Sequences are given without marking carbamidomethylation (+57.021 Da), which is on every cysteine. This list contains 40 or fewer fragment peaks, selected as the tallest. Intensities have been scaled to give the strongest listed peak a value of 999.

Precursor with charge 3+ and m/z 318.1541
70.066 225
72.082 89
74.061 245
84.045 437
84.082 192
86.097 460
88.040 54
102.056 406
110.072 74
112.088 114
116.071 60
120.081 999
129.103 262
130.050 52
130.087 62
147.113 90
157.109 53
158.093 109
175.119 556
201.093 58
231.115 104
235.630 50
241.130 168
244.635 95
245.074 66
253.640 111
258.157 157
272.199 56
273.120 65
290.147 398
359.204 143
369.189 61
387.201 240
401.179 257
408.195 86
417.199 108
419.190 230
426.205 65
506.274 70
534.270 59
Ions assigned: y(1) 175.12; y(2) 290.15; y(3) 419.19; y(6) 2+ 426.21; b(2) 258.16; b(3) 387.20; b(4) 534.27; y(1)-H2O 157.11; y(1)-NH3 158.09; y(2)-NH3 273.12; y(3)-H2O 401.18; y(3)-H2O 2+ 201.09; y(6)-H2O 2+ 417.20; b(2)-NH3 241.13; b(3)-H2O 369.19; a(1) 74.06; a(3) 359.20; a(4) 506.27; Imm-E-H2O 84.05; Imm-D 88.04; Imm-E 102.06; Imm-R-NH3 112.09; Imm-F 120.08
Leading candidate: TREFEDR
Certainty: 99%
Other candidates: none found
Modifications: none | Elemental formula: C39H61N13O15 | Precursor error: -0.6 ppm | Intensity explained: 70% | Taxon: Homo sapiens | Residues the ladder does not order: none

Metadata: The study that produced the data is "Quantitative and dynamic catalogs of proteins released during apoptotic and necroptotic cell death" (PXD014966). Derived from Homo sapiens. Peptides were generated by digestion with trypsin. Frag. method: HCD.